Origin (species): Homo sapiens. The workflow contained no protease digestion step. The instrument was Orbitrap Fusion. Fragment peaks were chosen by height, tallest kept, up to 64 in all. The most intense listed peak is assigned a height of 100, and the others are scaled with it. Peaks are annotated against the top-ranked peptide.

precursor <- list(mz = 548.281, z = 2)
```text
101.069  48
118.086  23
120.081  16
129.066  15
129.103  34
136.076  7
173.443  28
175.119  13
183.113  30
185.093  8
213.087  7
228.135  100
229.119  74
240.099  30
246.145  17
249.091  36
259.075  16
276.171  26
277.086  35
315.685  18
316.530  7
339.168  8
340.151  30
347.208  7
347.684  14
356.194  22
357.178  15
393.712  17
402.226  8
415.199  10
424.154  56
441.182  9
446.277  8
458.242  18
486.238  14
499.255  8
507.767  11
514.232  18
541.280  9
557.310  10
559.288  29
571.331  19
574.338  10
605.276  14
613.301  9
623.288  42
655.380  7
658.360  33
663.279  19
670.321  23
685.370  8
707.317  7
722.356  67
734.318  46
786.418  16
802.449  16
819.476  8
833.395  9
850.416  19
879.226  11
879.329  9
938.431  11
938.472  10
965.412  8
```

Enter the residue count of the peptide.
Residue count: 9.

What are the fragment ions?
- y1, 118.086
- F immonium, 120.081
- b2-CH4SO, 213.087
- y2-H2O, 228.135
- y2-NH3, 229.119
- y2, 246.145
- a2, 249.091
- b2-H2O, 259.075
- b2, 277.086
- int FKA, 347.208
- y3-H2O, 356.194
- y3-NH3, 357.178
- b3, 424.154
- int FKAV, 446.277
- b5-CH4SO, 559.288
- b5-H2O, 605.276
- b5, 623.288
- y6-NH3, 655.380
- b6-CH4SO, 658.360
- b6, 722.356
- b7-CH4SO, 786.418
- y7-NH3, 802.449
- y7, 819.476
- b7-NH3, 833.395
- b7, 850.416

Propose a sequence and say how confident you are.
M(+15.99)EFKAVQQV (prob. 99%)